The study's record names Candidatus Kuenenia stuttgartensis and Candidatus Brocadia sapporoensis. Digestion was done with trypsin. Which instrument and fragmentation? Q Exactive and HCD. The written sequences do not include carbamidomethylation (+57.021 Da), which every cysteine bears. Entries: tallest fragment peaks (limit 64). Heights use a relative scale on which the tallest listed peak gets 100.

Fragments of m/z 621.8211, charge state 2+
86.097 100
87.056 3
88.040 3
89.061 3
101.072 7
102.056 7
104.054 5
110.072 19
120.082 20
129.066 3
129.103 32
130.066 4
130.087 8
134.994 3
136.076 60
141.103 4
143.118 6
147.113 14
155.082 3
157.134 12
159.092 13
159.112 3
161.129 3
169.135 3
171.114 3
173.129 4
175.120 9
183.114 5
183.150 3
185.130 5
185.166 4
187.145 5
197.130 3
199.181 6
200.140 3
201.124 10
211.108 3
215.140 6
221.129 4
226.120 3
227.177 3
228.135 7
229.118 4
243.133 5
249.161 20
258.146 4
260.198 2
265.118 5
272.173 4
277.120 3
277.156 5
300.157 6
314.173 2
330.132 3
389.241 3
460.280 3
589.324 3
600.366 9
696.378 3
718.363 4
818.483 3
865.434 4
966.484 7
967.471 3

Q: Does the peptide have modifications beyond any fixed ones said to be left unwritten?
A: No reportable modification.

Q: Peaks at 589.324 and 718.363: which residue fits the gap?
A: It works out to 129.039, which fits glutamate (E) (residue mass 129.043).

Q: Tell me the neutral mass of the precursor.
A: 1241.628 Da, i.e. (m/z − 1.00728) × 2.

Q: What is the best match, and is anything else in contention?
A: IYTFEEALEK, confident

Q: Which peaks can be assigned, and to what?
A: imm. L/I = 86.097, imm. Y = 136.076, y1-18 = 129.103, a2 = 249.161, imm. F = 120.082, y1 = 147.113, internal-AL-28 = 157.134, y1-17 = 130.087, y8 = 966.484, imm. E = 102.056, internal-LE-28 = 215.140, b2 = 277.156, internal-LE = 243.133, internal-YT = 265.118, internal-AL = 185.130, y2-18 = 258.146, y6 = 718.363, y7 = 865.434, y4 = 460.280, y3 = 389.241, internal-EEA = 330.132, y5 = 589.324, internal-FE = 277.120, internal-EAL = 314.173

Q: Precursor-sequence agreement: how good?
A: Calculated m/z: 621.8163; error: +7.8 ppm.

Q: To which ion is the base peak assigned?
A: m/z 86.097 represents imm. L/I, namely the immonium ion of leucine or isoleucine.

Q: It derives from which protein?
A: Uncharacterized protein (KsCSTR_31080, Q1Q532, Kuenenia stuttgartiensis), residues 319 to 328; number of other genes with the same peptide: 1.

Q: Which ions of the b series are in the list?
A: b2.